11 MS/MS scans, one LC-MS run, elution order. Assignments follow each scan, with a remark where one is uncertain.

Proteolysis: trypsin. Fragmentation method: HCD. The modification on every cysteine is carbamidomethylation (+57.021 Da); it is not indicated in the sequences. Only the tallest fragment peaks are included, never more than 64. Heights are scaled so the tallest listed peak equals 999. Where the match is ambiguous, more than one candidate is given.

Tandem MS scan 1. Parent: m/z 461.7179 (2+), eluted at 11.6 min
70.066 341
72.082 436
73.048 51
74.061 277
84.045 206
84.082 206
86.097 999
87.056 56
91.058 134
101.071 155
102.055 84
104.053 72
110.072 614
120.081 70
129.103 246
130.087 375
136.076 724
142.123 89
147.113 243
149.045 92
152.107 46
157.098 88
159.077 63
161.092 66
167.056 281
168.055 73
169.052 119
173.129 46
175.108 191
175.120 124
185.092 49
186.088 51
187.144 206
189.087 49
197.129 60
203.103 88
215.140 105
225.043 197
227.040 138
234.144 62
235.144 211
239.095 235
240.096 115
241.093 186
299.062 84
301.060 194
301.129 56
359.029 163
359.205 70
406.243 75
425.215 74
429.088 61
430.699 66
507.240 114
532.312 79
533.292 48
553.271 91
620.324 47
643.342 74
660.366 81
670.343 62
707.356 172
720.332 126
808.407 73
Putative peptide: unidentified

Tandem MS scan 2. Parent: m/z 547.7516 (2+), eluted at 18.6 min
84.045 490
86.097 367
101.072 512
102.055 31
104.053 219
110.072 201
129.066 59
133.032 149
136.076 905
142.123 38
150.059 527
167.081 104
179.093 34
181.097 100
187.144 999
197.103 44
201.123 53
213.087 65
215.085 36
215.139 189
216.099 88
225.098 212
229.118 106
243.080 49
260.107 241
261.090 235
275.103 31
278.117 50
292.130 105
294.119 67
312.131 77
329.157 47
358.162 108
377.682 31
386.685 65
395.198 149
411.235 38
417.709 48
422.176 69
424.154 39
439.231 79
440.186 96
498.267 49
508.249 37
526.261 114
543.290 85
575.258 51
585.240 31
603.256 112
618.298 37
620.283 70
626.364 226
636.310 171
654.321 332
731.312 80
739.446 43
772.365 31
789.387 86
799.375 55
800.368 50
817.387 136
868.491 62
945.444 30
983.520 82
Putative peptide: TISHSQYQM
Estimated probability: 0.99
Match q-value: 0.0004; Cleavage: one end was not made by the enzyme; Order not fixed by the main ion series: T1-I2, S3-H4
Assignments: a2 = 187.14, Y immonium = 136.08, y1 = 150.06, Q immonium = 101.07, Q-NH3 immonium = 84.05, L/I immonium = 86.10, b6 = 654.32, y2-H2O = 260.11, y2-NH3 = 261.09, M immonium = 104.05, int(SH) = 225.10, H immonium = 110.07, b2 = 215.14, b6-H2O = 636.31, b7 = 817.39, b5 = 526.26, int(QY) = 292.13, int(SHSQ) = 440.19, int(SQ) = 216.10, a7 = 789.39, b4 = 439.23, int(SHS) = 312.13, int(SHS-H2O) = 294.12, b7-H2O = 799.38, int(IS) = 201.12, y2 = 278.12, a5 = 498.27, int(SH-CO) = 197.10, y3-NH3 = 424.15, a4 = 411.24, b5-H2O = 508.25, b8 = 945.44

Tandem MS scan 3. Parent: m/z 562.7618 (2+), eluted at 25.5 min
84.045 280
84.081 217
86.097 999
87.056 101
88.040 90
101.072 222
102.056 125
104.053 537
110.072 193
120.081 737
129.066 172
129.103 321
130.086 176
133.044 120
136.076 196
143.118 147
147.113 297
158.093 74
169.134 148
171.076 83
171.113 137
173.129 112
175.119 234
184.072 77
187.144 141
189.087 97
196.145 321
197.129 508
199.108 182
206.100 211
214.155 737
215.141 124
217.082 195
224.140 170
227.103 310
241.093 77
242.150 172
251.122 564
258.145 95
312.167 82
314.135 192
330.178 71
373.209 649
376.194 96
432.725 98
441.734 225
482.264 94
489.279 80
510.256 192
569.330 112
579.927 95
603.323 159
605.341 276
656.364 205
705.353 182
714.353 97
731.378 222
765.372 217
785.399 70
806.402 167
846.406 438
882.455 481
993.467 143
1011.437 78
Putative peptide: MFDQNLNSR
Estimated probability: 0.99
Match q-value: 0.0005; Cleavage: one end was not made by the enzyme; Order not fixed by the main ion series: N7-S8
Assignments: L/I immonium = 86.10, F immonium = 120.08, a2 = 251.12, M immonium = 104.05, y7 = 846.41, Q-NH3 immonium = 84.05, y1 = 175.12, Q immonium = 101.07, y6 = 731.38, y5 = 603.32, y8 = 993.47, N immonium = 87.06, y6-NH3 = 714.35, y3 = 376.19, D immonium = 88.04, y4 = 489.28, y1-NH3 = 158.09

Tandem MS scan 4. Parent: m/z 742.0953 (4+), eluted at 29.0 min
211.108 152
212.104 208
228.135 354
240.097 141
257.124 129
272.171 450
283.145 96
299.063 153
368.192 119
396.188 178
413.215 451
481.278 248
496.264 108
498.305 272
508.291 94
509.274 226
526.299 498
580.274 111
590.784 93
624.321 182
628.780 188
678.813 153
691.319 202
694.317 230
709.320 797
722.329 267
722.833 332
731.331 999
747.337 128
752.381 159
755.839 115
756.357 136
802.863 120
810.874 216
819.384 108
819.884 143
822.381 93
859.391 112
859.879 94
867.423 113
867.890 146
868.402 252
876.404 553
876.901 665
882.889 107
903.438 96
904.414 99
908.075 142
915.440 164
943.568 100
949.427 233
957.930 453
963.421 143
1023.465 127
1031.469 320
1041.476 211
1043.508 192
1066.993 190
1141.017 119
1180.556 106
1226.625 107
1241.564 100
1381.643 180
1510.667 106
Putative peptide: VQQQSGGFAFYNQQSNHQYQQSHPR at M+1
Estimated probability: 0.95
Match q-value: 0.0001; Order not fixed by the main ion series: V1-Q2, Q3-F8, S15-N16, S22-H23, P24-R25
Assignments: y14 2+ isotope = 876.90, y14 2+ = 876.40, y15 2+ = 957.93, y2 = 272.17, b2 = 228.14, y16 2+ = 1031.47, y15-NH3 2+ = 949.43, y13-NH3 2+ = 810.87, y11 2+ = 691.32, y8 = 1043.51, y17 2+ = 1066.99, y5 = 624.32, y11 = 1381.64, y7 = 915.44, y6 = 752.38, b2-NH3 = 211.11, y14-NH3 2+ = 867.89, y13 2+ isotope = 819.88, y4 = 496.26, y13 2+ = 819.38, y9 = 1180.56, b9 = 903.44, y9 2+ = 590.78

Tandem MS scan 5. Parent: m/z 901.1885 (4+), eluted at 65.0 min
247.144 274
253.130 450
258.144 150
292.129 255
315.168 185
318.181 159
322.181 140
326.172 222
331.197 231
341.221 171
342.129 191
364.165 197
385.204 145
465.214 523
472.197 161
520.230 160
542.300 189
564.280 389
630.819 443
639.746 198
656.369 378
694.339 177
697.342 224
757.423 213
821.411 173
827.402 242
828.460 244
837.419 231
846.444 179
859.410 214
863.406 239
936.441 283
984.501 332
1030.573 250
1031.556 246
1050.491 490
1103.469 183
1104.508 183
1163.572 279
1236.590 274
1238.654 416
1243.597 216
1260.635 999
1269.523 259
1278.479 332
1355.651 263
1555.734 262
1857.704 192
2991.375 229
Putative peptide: LNISNVQSNLTYNDIETEYQPIDNGSIVTCGK at M+2
Estimated probability: 0.80
Competing matches: none of these (0.20)
Assignments: y12 = 1260.64, y4 = 465.21, y10 = 1050.49, y12 2+ = 630.82, y5 = 564.28, y11 = 1163.57, int(PID) = 326.17, y12-NH3 = 1243.60, y3 = 364.17, b5 = 542.30, int(NIS) = 315.17, y8 = 821.41, b3 = 341.22, int(GSI) = 258.14

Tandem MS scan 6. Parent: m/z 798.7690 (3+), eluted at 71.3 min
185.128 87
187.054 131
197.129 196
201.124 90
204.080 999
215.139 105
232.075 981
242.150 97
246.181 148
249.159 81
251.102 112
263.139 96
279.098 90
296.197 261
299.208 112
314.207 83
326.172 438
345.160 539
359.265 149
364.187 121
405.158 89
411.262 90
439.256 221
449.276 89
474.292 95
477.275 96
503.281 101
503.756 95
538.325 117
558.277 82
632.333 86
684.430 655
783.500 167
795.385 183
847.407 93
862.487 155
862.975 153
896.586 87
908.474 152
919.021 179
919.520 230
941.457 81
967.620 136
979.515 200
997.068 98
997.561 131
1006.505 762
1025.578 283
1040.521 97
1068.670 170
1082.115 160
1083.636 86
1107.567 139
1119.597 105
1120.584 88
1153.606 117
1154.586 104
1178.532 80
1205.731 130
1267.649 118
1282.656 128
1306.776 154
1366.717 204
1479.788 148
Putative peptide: CALGGVLSCGITHTAIVPLDLVK
Estimated probability: 0.99
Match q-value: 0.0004; Cleavage: one end was not made by the enzyme; Order not fixed by the main ion series: C1-A2, G5-V6, L7-I11, P18-L19, V22-K23
Assignments: a2 = 204.08, b2 = 232.08, y6 = 684.43, b3 = 345.16, int(PLD) = 326.17, y20 2+ = 1025.58, y17 2+ isotope = 919.52, int(PLDL) = 439.26, int(VP) = 197.13, y17 2+ = 919.02, y10 = 1068.67, y7 = 783.50, y21 2+ = 1082.12, y12 = 1306.78, y3 = 359.27, y2 = 246.18, y9 = 967.62, y11 = 1205.73, int(PLDLV) = 538.33, int(IT) = 215.14, y19 2+ = 997.07, int(ALG) = 242.15, y4 = 474.29, int(LS) = 201.12, y8 = 896.59, int(AL) = 185.13, b6 = 558.28

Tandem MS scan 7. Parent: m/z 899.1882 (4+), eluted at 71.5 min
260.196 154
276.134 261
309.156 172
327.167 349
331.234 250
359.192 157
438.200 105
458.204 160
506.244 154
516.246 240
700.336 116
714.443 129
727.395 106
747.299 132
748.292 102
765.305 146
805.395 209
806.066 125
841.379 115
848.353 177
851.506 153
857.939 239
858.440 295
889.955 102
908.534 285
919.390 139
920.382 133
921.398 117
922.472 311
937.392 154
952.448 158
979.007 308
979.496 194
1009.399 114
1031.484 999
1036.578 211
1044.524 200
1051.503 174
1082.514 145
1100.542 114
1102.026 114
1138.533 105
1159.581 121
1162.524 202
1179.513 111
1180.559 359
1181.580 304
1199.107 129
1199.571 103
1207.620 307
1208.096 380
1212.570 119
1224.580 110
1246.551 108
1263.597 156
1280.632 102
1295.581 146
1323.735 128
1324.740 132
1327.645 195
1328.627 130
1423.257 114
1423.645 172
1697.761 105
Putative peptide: TTDFDNATALEPTQMLEFDESSIQGHGQVVALK at M+1
Estimated probability: 0.80
Competing matches: TTDFDNATALEPTQ[Deamidated]MLEFDESSIQGHGQVVALK (0.10)
A deamidated peptide is hard to tell from a heavier isotope of the unmodified one.
Assignments for the leading candidate: int(PTQ) = 327.17, y17 2+ = 922.47, y18 2+ = 979.01, y22 2+ = 1207.62, y16 2+ isotope = 858.44, y9 = 908.53, y3 = 331.23, y16 2+ = 857.94, y10 = 1036.58, y22 3+ = 805.40, y19 2+ = 1044.52, b8-H2O = 848.35, int(PTQ-H2O) = 309.16, int(PTQM) = 458.20, y23-NH3 2+ = 1263.60, b9 = 937.39, y2 = 260.20, y8 = 851.51, b7 = 765.31, b9-H2O = 919.39, y13 isotope = 1324.74, b7-H2O = 747.30, y7 = 714.44, y22-NH3 2+ = 1199.11, y13 = 1323.74, int(PTQMLE) = 700.34, b11 = 1179.51

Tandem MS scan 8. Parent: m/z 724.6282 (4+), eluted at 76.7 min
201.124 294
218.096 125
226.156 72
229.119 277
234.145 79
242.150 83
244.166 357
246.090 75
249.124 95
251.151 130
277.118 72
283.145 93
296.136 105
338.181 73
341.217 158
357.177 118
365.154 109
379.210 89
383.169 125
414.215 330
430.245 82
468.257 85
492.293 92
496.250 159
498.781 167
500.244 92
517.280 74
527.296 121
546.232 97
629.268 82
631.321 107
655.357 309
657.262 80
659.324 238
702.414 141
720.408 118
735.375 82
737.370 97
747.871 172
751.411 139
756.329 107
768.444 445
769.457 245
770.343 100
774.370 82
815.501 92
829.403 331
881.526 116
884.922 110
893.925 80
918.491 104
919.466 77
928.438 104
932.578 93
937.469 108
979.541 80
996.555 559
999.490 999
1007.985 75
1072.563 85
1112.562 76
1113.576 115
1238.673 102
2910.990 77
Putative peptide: YIHLQLIDIQ[Deamidated]YSASHIPQSEQWPK
Estimated probability: 0.80
Competing matches: YIHLQLIDIQYSASHIPQSEQWPK at M+1 (0.15)
A deamidated peptide is hard to tell from a heavier isotope of the unmodified one.
Assignments for the leading candidate: y8 = 999.49, b8 = 996.56, b6 = 768.44, y2 = 244.17, y14 2+ = 829.40, b3 = 414.22, b5 = 655.36, int(ID-CO) = 201.12, int(ID) = 229.12, y13 2+ = 747.87, b8 2+ = 498.78, b6-NH3 = 751.41, int(IH) = 251.15, int(SASH) = 383.17, b4 = 527.30, b7 = 881.53, y15-H2O 2+ = 884.92, int(PQSEQW) = 756.33, int(ASH) = 296.14, b10 = 1238.67, y8 2+ = 500.24, int(IHLQ) = 492.29, int(HLQ) = 379.21, int(LQ) = 242.15, y6 = 774.37, y3 = 430.25, y15 2+ = 893.93, y9 = 1112.56, y17 2+ = 1007.99, int(SHI) = 338.18, y2-H2O = 226.16

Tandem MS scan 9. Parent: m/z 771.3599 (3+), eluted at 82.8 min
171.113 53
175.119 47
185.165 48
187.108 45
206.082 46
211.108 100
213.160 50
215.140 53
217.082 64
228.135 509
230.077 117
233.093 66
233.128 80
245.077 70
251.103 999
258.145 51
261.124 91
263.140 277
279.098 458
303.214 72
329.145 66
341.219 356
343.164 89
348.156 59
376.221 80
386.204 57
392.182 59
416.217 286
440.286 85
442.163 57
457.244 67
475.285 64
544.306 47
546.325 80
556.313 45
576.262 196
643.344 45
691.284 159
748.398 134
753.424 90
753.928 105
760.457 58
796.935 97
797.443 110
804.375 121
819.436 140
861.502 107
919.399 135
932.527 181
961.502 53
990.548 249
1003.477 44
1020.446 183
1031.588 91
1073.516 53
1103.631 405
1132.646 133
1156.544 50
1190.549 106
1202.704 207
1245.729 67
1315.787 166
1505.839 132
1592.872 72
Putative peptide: DYYYTMLGLGLTDLDGDEQK at M+2
Estimated probability: 0.90
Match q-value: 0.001; Order not fixed by the main ion series: D1-Y2, Y4-L9, G10-L11, G16-K20
Assignments: a2 = 251.10, int(GLG) = 228.14, b2 = 279.10, int(LGLG) = 341.22, y5 = 576.26, y9 = 1020.45, y6 = 691.28, y8 = 919.40, y7 = 804.38, y11 = 1190.55, b3 = 442.16, y3-H2O = 386.20, y2-NH3 = 258.15

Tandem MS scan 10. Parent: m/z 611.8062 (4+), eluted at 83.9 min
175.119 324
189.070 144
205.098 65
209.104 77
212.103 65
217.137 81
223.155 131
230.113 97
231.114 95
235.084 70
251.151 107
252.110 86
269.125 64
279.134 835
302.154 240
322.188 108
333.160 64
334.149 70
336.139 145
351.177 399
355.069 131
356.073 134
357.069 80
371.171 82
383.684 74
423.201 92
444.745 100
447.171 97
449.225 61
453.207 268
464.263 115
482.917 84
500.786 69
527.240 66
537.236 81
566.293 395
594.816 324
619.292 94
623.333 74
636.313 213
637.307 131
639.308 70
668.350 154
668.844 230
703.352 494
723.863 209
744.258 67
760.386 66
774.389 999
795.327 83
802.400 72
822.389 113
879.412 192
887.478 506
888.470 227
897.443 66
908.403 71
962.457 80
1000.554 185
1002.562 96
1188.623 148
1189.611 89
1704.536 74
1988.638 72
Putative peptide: VNHIGDWGTQFGMLIAHLYDR at M+1
Estimated probability: 0.98
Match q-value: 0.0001; Order not fixed by the main ion series: V1-H3, G5-D6, T9-Q10, G12-M13, Y19-D20
Assignments: y6 = 774.39, y7 = 887.48, y5 = 703.35, b3 = 351.18, y4 = 566.29, y1 = 175.12, y10 2+ = 594.82, y3 = 453.21, int(GML) = 302.15, b6 = 636.31, y12-NH3 2+ = 723.86, b8 = 879.41, y8 = 1000.55, y11 2+ = 668.35, y10 = 1188.62, int(FGM) = 336.14, int(GM) = 189.07, int(HI-CO) = 223.16, b4 = 464.26, b7 = 822.39, int(IAH) = 322.19, int(HI) = 251.15, int(TQ) = 230.11, b6-NH3 = 619.29, int(HIGD) = 423.20, int(NH) = 252.11, b9-H2O = 962.46, int(AH) = 209.10, y14-H2O 2+ = 802.40, b3-NH3 = 334.15, y8 2+ = 500.79, int(TQ-H2O) = 212.10, int(FG) = 205.10, int(FGML) = 449.23

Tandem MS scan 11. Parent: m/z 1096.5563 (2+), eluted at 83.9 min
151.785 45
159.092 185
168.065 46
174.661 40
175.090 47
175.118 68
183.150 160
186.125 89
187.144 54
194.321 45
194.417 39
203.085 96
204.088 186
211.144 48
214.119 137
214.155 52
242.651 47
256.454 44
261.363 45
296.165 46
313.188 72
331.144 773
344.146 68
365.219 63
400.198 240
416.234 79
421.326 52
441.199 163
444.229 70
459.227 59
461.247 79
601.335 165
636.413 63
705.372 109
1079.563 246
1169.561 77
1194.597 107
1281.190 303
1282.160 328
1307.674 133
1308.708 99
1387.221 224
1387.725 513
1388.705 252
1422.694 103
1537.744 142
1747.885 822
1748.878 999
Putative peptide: MAQIPIDDIDQFVLMGAGTR at M+1
Estimated probability: 0.99
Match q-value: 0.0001; Order not fixed by the main ion series: M1-A2, P5-I6, Q11-V13, L14-M15, G16-T19
Assignments: y16 isotope = 1748.88, y16 = 1747.89, b3 = 331.14, y10 = 1079.56, int(PIDD) = 441.20, y14 = 1537.74, y12 = 1307.67, y7 = 705.37, y11 = 1194.60, y13 = 1422.69, b2 = 203.09, a4 = 416.23, y5 = 461.25, int(AQI) = 313.19, b4 = 444.23, int(IDD) = 344.15, y1 = 175.12, a2 = 175.09